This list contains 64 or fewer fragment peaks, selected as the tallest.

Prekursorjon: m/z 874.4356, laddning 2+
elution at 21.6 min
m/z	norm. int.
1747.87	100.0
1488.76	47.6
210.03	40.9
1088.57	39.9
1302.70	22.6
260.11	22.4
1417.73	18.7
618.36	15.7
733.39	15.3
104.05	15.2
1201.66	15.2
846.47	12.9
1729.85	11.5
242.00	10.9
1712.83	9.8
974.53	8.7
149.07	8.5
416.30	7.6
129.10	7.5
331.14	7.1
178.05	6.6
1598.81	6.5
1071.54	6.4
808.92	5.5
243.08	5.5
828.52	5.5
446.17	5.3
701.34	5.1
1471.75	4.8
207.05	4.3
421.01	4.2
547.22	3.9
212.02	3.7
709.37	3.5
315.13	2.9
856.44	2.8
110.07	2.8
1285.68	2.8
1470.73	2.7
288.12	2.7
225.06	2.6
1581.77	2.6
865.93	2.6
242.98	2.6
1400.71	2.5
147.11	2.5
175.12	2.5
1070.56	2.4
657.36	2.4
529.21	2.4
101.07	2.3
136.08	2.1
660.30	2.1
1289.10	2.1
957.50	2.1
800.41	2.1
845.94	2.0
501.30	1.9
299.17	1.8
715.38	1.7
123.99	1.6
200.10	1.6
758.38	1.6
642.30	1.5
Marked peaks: y1 +K = 147.11, y3 +RI = 416.30, y5 +SD = 618.36, y6 +D = 733.39, y7 +I = 846.47, y8 +Q = 974.53, y9 +N = 1088.57, y10 +I = 1201.66, y11 +T = 1302.70, y12 +D = 1417.73, y12++ = 709.37, y13 +A = 1488.76, y14++ +Q = 808.92, b2 +MQ = 260.11, b3 +A = 331.14, b4 +D = 446.17, b5 +T = 547.22, b6 +I = 660.30, y1-H2O = 129.10, y6-H2O = 715.38, y8-NH3 = 957.50, y9-H2O = 1070.56, y9-NH3 = 1071.54, y11-NH3 = 1285.68, y12-NH3 = 1400.71, y13-NH3 = 1471.75, y14-H2O = 1598.81, y14-NH3++ = 800.41, b2-NH3 = 243.08, b5-H2O = 529.21, precursor = 1747.87, int(QA) = 200.10, int(ADT) = 288.12, int(QAD) = 315.13, immonium Q = 101.07, immonium M = 104.05
Sequence: MQADTINQIDSDRIK (very strong, 99%)
PTMs: none | Explained intensity: 74% | Protein's organism: Acanthamoeba castellanii | Residues the ladder does not order: S11-D12, R13-I14

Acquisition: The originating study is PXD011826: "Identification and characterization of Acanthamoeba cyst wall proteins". The sample derives from Acanthamoeba castellanii str. Neff. The sample: strain: Neff; material: purified mature cyst walls. Digestion protease: trypsin.